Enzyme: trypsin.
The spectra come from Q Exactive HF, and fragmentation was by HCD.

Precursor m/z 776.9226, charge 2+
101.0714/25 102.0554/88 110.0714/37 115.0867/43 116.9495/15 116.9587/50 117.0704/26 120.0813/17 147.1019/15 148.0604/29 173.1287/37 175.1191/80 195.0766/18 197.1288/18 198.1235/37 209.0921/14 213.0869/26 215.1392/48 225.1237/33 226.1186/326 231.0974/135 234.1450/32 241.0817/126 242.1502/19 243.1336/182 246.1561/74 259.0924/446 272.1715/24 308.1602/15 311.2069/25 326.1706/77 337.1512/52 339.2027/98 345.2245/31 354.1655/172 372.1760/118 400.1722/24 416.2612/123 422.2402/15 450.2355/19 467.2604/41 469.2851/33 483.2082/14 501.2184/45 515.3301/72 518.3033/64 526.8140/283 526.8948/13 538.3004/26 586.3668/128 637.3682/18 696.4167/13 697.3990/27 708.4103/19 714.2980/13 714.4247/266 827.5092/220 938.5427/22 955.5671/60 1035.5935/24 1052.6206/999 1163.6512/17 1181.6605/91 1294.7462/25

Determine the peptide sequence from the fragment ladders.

The precursor's neutral mass is 1551.831 Da, given m/z 776.9226 and charge 2+.

Start at 19.018 (water plus a proton) and follow the y series from the C-terminus:
y1 175.1191: +156.1013 = R
y2 246.1561: +71.0370 = A
y3 345.2245: +99.0684 = V
y4 416.2612: +71.0367 = A
y5 515.3301: +99.0689 = V
y6 586.3668: +71.0367 = A
y7 714.4247: +128.0579 = Q
y8 827.5092: +113.0845 = L/I
y9 955.5671: +128.0579 = Q
y10 1052.6206: +97.0535 = P
y11 1181.6605: +129.0399 = E
y12 1294.7462: +113.0857 = L/I
Interval from the last y ion to the full peptide (MH+): 258.09 = perhaps E + E

b-ion series, N-terminus onward, starting at 1.007 (a proton):
b2 259.0924: +258.0851 = perhaps E + E
b3 372.1760: +113.0836 = L/I
b4 501.2184: +129.0424 = E

From these steps alone: [gap 258.0851]LEPQLQAVAVAR. Read L as L or I.

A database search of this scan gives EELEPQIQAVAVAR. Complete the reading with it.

- EE: calculated 258.085, observed 258.0851
The whole peptide comes to 1551.826 Da, against 1551.831 measured.

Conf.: very high, 99%
Marked peaks: [(175.1191, "y1"), (246.1561, "y2"), (345.2245, "y3"), (416.2612, "y4"), (515.3301, "y5"), (586.3668, "y6"), (714.4247, "y7"), (827.5092, "y8"), (955.5671, "y9"), (1052.6206, "y10"), (526.8140, "y10^2"), (1181.6605, "y11"), (1294.7462, "y12"), (259.0924, "b2"), (372.1760, "b3"), (501.2184, "b4"), (697.3990, "y7-NH3"), (938.5427, "y9-NH3"), (1035.5935, "y10-NH3"), (518.3033, "y10-NH3^2"), (1163.6512, "y11-H2O"), (241.0817, "b2-H2O"), (354.1655, "b3-H2O"), (483.2082, "b4-H2O"), (102.0554, "a1"), (231.0974, "a2"), (198.1235, "internal PQ-CO"), (215.1392, "internal EL-CO"), (225.1237, "internal EL-H2O"), (226.1186, "internal PQ"), (242.1502, "internal QI"), (243.1336, "internal EL"), (339.2027, "internal PQI"), (467.2604, "internal PQIQ"), (538.3004, "internal PQIQA"), (637.3682, "internal PQIQAV"), (101.0714, "immonium Q")]